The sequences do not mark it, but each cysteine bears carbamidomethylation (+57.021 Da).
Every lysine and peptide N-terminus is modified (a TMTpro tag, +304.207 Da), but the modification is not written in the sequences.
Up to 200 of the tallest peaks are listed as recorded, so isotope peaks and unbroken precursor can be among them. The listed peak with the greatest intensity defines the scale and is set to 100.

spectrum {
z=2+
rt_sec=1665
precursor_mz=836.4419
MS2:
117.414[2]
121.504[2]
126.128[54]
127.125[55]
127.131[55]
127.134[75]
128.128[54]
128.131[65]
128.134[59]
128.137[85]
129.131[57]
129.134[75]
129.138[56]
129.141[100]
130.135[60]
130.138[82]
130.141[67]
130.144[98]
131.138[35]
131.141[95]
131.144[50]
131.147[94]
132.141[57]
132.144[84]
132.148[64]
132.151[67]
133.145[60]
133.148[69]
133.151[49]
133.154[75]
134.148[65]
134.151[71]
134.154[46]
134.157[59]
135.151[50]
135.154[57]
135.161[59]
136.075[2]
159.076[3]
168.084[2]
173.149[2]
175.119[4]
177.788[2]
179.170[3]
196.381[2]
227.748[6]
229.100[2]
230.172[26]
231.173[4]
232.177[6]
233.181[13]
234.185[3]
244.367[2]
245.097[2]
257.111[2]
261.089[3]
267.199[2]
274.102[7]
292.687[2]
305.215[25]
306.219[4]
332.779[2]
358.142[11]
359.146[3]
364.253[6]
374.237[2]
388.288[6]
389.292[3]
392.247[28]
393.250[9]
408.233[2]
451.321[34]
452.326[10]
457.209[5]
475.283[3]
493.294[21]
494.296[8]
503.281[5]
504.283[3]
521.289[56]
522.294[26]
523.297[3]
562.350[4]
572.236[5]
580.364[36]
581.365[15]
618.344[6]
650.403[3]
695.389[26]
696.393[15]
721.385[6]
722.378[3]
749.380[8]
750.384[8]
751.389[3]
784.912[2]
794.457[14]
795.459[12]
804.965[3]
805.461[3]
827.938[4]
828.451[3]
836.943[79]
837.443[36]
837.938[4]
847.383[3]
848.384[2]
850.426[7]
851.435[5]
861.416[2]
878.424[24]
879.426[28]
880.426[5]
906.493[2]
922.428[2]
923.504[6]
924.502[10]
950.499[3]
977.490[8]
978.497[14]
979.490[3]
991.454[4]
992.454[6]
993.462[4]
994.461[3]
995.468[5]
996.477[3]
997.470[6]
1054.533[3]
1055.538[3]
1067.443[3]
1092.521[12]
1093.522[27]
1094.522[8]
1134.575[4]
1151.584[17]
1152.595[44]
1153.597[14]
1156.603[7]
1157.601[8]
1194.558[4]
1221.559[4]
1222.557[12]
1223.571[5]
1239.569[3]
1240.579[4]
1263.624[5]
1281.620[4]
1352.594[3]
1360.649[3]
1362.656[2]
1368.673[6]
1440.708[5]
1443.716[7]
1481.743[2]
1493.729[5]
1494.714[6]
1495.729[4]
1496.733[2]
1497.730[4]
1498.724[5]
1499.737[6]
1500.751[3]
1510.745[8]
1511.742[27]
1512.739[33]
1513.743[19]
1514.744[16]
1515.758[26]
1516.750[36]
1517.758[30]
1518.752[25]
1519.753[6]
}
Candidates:
1. SEPMEVDEK	near certain
Calculated mass: 1670.8682 Da
Explained intensity: 78%
Organism: Homo sapiens
Order taken from the database: none
Interpreted peaks:
  451.321 y1
  580.364 y2
  695.389 y3
  794.457 y4
  923.504 y5
  1054.533 y6
  1151.584 y7
  392.247 b1
  521.289 b2
  618.344 b3
  749.380 b4
  878.424 b5
  977.490 b6
  1092.521 b7
  1221.559 b8
  562.350 y2-H2O
  1134.575 y7-NH3
  1263.624 y8-NH3
  503.281 b2-H2O
  364.253 a1
  493.294 a2
  721.385 a4
  850.426 a5
  827.938 precursor-NH3++
  358.142 internal-EPM
  457.209 internal-PMEV
  572.236 internal-PMEVD
  305.215 cleaved tag
  126.128 reporter
  127.125 reporter
  127.131 reporter
  127.134 reporter
  128.128 reporter
  128.131 reporter
  128.134 reporter
  128.137 reporter
  129.131 reporter
  129.134 reporter
  129.138 reporter
  129.141 reporter
  130.135 reporter
  130.138 reporter
  130.141 reporter
  130.144 reporter
  131.138 reporter
  131.141 reporter
  131.144 reporter
  131.147 reporter
  132.141 reporter
  132.144 reporter
  132.148 reporter
  132.151 reporter
  133.145 reporter
  133.148 reporter
  133.151 reporter
  133.154 reporter
  134.148 reporter
  134.151 reporter
  134.154 reporter
  134.157 reporter
  135.151 reporter
  135.154 reporter
  135.161 reporter
  306.219 cleaved tag isotope
  359.146 internal-EPM isotope
  393.250 b1 isotope
  452.326 y1 isotope
  494.296 a2 isotope
  522.294 b2 isotope
  523.297 b2 2nd isotope
  581.365 y2 isotope
  696.393 y3 isotope
  795.459 y4 isotope
  851.435 a5 isotope
  1055.538 y6 isotope

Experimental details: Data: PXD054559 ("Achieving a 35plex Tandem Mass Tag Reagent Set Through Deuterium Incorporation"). The sample comes from Homo sapiens. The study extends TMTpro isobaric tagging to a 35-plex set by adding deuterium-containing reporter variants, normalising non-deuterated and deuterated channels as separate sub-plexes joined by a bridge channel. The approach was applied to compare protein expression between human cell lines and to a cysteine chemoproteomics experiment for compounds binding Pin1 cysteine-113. Digestion enzyme: trypsin. The fragmentation method was HCD.